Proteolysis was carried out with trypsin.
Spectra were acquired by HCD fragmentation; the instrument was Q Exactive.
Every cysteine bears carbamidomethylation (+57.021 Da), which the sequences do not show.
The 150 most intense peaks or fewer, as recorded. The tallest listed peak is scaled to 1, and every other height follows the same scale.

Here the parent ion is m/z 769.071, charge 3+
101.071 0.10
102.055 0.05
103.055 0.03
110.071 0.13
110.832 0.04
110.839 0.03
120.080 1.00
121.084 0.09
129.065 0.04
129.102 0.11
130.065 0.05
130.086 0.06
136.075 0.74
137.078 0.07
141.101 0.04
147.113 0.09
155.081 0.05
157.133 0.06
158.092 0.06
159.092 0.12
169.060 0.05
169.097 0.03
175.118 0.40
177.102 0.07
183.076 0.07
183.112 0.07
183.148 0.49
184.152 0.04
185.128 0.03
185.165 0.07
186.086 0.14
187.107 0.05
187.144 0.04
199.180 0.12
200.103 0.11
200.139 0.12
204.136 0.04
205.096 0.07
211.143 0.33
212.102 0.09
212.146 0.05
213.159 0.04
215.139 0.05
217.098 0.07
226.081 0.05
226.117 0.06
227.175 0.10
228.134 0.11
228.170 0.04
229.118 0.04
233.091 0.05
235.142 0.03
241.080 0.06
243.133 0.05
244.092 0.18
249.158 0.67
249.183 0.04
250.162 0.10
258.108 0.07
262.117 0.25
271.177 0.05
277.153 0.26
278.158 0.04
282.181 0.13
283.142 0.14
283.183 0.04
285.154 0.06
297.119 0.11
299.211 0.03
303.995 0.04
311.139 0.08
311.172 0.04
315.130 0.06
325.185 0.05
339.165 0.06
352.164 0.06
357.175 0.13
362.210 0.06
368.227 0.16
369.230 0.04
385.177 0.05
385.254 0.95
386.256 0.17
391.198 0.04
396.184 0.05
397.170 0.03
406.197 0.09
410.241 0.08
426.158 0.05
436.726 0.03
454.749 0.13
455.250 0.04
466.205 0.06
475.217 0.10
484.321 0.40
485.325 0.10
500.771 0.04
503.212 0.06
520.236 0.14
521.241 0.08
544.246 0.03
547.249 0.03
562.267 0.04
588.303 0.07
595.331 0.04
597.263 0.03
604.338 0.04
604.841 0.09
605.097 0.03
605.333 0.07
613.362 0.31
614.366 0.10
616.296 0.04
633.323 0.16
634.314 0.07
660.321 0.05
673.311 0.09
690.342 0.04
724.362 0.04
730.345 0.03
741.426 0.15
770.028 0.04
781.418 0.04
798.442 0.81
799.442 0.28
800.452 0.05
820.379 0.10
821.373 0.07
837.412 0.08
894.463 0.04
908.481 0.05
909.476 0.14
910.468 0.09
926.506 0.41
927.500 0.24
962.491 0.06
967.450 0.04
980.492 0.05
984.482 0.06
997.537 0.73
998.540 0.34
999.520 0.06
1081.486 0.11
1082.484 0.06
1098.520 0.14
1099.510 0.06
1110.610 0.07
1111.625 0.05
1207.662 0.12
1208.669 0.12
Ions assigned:
- F immonium, 120.080
- y3, 385.254
- y7, 798.442
- Y immonium, 136.075
- y9, 997.537
- a2, 249.158
- int. PL-CO, 183.148
- y8, 926.506
- y1, 175.118
- y4, 484.321
- y9 isotope, 998.540
- int. PL, 211.143
- y5, 613.362
- y7 isotope, 799.442
- b2, 277.153
- int. FN, 262.117
- int. EN, 244.092
- y3 isotope, 386.256
- b5, 633.323
- y3-NH3, 368.227
- y6, 741.426
- b4, 520.236
- int. QG, 186.086
- y8-NH3, 909.476
- b9, 1098.520
- y8-H2O 2+, 454.749
- int. IEN, 357.175
- int. PLA, 282.181
- int. NI-CO, 200.139
- y11, 1207.662
- y11 isotope, 1208.669
- int. NI, 228.134
- int. GQE-H2O, 297.119
- b9-NH3, 1081.486
- int. AQ, 200.103
- b7-NH3, 820.379
- y5 isotope, 614.366
- y4 isotope, 485.325
- a2 isotope, 250.162
- Q immonium, 101.071
- int. NP, 212.102
- b3, 406.197
- F immonium isotope, 121.084
- b6-NH3, 673.311
- b4 isotope, 521.241
- b7, 837.412
- Y immonium isotope, 137.078
- int. GF-CO, 177.102
- int. GF, 205.096
- int. QE, 258.108
- y10, 1110.610
- int. GQE, 315.130
- y1-NH3, 158.092
- b4-NH3, 503.212
- int. GFFN, 466.205
- int. IEN-H2O, 339.165
- y6-H2O 2+, 362.210
- b8, 984.482
- int. LA-CO, 157.133
- int. GFF, 352.164
- int. NIG, 285.154
- b9-NH3 isotope, 1082.484
- y8-H2O, 908.481
- int. NPL, 325.185
- int. IE, 243.133
- E immonium, 102.055
- int. IE-CO, 215.139
- int. PL isotope, 212.146
- y7 2nd isotope, 800.452
- int. EN-H2O, 226.081
- y2-NH3, 271.177
- y11 2+, 604.338
- b2 isotope, 278.158
- y7-NH3, 781.418
- int. EV, 229.118
- y8-H2O 2+ isotope, 455.250
- b6, 690.342
- b8-NH3, 967.450
- int. PLA isotope, 283.183
- int. PL-CO isotope, 184.152
- y3-NH3 isotope, 369.230
- y11-H2O 2+, 595.331
- b5-NH3, 616.296
- int. LA, 185.128
Top hit: YIENIGFFNPLAQGQEVPLR
Est. probability: 99%
Runners-up: none
Modified residues: none
Molecular formula: C107H161N27O30
Calculated monoisotopic mass: 2304.1903 Da
Intensity explained: 78%
Bond coverage: 17 of 19
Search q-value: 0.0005
Neutral mass: 2304.191 Da
Residues whose order the peaks leave open: Y1-I2, P18-L19